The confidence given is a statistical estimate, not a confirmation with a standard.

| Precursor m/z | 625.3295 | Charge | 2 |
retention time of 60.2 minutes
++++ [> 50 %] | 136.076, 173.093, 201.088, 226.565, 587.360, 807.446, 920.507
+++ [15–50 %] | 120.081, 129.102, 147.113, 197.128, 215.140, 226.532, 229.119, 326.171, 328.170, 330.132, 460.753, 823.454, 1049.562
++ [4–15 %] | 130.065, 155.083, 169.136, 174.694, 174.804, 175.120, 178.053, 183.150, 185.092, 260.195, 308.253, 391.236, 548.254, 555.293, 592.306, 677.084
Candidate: AEEIGYPVMIK
Confidence: 99%
Molecular formula: C57H92N12O17S
Theoretical neutral mass: 1248.6424 Da
Error: +1.6 ppm
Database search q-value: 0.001
Measured neutral mass: 1248.644 Da
Peak labels:
mz,ion
147.113,y1
260.195,y2
391.236,y3
587.360,y5
807.446,y7
1049.562,y9
201.088,b2
330.132,b3
129.102,y1-H2O
173.093,a2
169.136,int. PV-CO
197.128,int. PV
328.170,int. PVM
136.076,immonium Y

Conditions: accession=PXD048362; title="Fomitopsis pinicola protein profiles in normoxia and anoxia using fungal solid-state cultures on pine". The biological material was derived from Fomitopsis pinicola. Enzyme: trypsin. Spectrometer: Orbitrap Exploris 480.